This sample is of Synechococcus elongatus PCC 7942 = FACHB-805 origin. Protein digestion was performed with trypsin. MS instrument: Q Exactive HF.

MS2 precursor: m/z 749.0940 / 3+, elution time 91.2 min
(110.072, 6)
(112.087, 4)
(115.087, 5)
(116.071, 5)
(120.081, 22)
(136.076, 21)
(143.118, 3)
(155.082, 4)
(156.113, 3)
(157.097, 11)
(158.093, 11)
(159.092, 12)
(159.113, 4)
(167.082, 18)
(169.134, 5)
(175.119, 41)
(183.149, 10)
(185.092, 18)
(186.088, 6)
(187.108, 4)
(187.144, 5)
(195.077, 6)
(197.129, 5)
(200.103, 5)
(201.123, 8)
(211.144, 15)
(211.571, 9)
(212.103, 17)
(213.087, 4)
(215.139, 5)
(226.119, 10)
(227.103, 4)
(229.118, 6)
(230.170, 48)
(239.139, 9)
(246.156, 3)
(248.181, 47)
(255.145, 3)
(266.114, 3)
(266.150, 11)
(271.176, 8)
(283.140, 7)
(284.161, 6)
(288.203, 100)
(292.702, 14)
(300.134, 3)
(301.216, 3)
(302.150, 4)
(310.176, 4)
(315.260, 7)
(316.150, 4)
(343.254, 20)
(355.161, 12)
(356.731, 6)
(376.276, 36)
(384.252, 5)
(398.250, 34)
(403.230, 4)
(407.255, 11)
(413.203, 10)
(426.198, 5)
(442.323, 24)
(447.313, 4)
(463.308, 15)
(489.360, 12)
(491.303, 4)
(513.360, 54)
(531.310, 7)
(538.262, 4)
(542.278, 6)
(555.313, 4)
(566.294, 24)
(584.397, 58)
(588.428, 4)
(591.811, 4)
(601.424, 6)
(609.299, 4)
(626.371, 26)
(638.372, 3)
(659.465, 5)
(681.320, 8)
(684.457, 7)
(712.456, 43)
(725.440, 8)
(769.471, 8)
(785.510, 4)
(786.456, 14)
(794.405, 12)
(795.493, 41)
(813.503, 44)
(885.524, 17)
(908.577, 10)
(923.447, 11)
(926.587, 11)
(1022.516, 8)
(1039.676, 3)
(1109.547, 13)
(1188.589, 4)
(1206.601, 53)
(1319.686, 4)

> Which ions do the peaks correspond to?
y1 = 175.12, y2 = 288.20, y3 = 403.23, y4 = 566.29, y5 = 681.32, y6 = 794.41, y7 = 923.45, y8 = 1022.52, y9 = 1109.55, y10 = 1206.60, y11 = 1319.69, b1 = 343.25, b2 = 442.32, b3 = 513.36, b4 = 584.40, b5 = 712.46, b6 = 813.50, b7 = 926.59, b8 = 1039.68, y1-NH3 = 158.09, y2-NH3 = 271.18, y10-H2O = 1188.59, b6-H2O = 795.49, b7-H2O = 908.58, a1 = 315.26, a5 = 684.46, a6 = 785.51, int PS-CO = 157.10, int SV-CO = 159.11, int PS-H2O = 167.08, int LP-CO = 183.15, int PS = 185.09, int SV = 187.11, int TL-CO = 187.14, int TL-H2O = 197.13, int AQ = 200.10, int VE-CO = 201.12, int LP = 211.14, int TL = 215.14, int VE = 229.12, int PSV-H2O = 266.15, int PSV = 284.16, int SVE = 316.15, int PSVE = 413.20, imm R-NH3 = 112.09, imm Y = 136.08, intact tag = 230.17

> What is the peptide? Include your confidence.
[+229.1629]-IVAAQTLLPSVELDYDLR 99%

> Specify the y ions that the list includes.
y1, y2, y3, y4, y5, y6, y7, y8, y9, y10 and y11.

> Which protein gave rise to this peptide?
Mg-protoporphyrin IX chelatase (Synpcc7942_0583, Q31QQ4), residues 256 to 273.

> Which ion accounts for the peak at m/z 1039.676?
m/z 1039.676 corresponds to b8, i.e. the first 8 residues (IVAAQTLL), charge 1+.